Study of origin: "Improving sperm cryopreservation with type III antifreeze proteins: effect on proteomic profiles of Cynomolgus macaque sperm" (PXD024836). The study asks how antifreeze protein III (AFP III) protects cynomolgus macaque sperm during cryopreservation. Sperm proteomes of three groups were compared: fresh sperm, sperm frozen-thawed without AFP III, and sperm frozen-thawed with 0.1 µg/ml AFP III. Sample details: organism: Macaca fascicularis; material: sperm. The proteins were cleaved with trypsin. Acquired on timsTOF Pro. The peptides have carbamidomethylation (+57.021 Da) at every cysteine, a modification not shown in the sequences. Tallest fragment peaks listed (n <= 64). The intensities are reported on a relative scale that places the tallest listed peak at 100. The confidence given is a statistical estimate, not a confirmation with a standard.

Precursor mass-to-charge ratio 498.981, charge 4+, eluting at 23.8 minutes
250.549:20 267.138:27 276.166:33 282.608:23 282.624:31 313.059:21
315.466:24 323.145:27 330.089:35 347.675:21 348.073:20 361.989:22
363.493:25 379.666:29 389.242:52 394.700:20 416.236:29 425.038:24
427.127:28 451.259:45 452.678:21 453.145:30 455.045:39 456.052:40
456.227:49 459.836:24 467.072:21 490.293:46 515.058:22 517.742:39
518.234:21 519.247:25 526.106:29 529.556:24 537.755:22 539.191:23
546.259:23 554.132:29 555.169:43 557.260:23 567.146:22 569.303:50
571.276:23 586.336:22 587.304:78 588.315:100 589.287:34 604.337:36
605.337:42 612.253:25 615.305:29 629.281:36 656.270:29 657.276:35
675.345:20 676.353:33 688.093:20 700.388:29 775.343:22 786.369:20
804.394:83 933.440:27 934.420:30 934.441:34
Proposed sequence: GEGHQFFVGTEESHIYR [99%]
Formula: C89H125N25O28; Theoretical neutral mass: 1991.9126 Da; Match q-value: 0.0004; Order not fixed by the main ion series: G1-F6, F7-V8, I15-R17
Assigned peaks:
451.259  y3
517.742  y8++
546.259  y9++
588.315  y4
656.270  b6
675.345  y5
786.369  y6-H2O
804.394  y6
933.440  y7